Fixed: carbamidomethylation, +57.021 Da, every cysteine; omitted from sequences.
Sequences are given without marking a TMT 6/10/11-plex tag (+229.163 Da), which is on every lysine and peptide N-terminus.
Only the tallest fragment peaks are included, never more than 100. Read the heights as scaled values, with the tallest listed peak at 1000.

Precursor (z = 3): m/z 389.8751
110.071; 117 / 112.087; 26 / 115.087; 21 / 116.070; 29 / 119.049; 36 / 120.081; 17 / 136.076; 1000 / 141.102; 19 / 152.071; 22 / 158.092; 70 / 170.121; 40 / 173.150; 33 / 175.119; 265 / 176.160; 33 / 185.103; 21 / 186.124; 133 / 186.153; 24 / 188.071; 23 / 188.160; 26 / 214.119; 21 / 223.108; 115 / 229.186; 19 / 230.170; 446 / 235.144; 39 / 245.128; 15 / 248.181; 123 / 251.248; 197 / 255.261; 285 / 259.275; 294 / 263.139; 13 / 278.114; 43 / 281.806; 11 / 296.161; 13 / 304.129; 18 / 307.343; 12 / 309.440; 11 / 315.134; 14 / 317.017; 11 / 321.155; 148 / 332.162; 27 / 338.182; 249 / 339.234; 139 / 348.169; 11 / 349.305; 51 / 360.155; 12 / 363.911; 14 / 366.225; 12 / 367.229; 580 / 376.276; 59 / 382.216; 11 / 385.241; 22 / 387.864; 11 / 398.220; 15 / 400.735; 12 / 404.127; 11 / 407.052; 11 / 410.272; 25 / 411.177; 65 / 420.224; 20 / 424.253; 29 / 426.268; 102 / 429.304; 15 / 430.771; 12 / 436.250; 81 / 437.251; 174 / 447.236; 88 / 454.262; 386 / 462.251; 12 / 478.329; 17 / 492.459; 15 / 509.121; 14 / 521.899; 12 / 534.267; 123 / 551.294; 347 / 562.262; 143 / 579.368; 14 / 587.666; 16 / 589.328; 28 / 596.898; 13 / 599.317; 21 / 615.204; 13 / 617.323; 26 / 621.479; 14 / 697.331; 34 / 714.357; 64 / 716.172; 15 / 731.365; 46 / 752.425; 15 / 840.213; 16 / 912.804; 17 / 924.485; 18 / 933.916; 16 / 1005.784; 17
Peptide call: HSYNVYR
Probability: 99%
Other contenders: none close
Monoisotopic mass: 1166.6035 Da | Intensity explained: 66% | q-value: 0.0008 | Order not fixed by the main ion series: none
What each peak is:
175.119 y1
338.182 y2
437.251 y3
551.294 y4
714.357 y5
367.229 b1
454.262 b2
617.323 b3
731.365 b4
158.092 y1-17
321.155 y2-17
420.224 y3-17
534.267 y4-17
697.331 y5-17
436.250 b2-18
599.317 b3-18
339.234 a1
426.268 a2
589.328 a3
186.124 internal NV-28
214.119 internal NV
235.144 internal VY-28
263.139 internal VY
278.114 internal YN
110.071 imm(H)
112.087 imm(R-17)
136.076 imm(Y)
230.170 cleaved tag

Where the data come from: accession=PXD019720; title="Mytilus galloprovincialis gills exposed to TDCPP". Species of origin: Mytilus galloprovincialis. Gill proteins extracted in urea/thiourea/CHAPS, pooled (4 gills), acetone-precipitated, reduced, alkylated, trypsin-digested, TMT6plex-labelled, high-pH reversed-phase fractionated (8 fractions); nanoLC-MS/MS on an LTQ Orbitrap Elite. Sample details: run type: fraction series; material: gills; mixed conditions: control, solvent control (acetone) and TDCPP 10 µg/L at 7 and 28 days; extract: high pH reversed-phase peptide fraction; fraction: fraction 8. The protein sample was treated with trypsin for digestion. The spectra were recorded on LTQ Orbitrap Elite.